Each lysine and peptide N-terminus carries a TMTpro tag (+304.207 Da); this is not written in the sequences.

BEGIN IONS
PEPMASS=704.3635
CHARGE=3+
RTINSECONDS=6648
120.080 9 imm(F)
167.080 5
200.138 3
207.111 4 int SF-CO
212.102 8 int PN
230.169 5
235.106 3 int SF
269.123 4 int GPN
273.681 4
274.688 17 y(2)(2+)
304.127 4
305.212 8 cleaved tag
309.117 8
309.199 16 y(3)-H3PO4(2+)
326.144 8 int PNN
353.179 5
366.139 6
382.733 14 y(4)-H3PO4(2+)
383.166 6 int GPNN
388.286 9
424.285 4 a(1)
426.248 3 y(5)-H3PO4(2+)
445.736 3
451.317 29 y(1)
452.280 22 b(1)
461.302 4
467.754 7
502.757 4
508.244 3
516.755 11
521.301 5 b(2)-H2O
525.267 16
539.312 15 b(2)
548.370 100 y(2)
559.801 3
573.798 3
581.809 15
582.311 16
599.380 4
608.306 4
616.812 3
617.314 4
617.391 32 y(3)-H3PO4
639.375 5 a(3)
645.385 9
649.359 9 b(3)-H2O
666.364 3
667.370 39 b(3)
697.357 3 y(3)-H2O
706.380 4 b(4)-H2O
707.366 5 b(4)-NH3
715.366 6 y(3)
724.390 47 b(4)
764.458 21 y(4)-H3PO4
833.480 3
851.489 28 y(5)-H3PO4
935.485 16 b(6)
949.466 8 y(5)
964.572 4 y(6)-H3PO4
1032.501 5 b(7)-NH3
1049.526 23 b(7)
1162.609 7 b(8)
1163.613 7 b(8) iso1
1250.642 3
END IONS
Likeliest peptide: FSQGPNNISFS[Phospho]PK
Confidence: 99%
Also possible: none
Modifications: phosphorylation on S11
Elemental formula: C80[13C]14H146N19[15N]4O29P
Theoretical neutral mass: 2110.0746 Da
Mass error: -2.8 ppm
Measured neutral mass: 2110.069 Da
Order not fixed by the main ion series: P5-N6, S9-F10

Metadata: TMT-labelled peptides enriched for phosphopeptides (pS/pT/pY), fractionated, analysed by LC-MS with a 180 min gradient. The sample: fraction: 7. Enzymatic digestion was performed using trypsin. Fragmentation mode: HCD.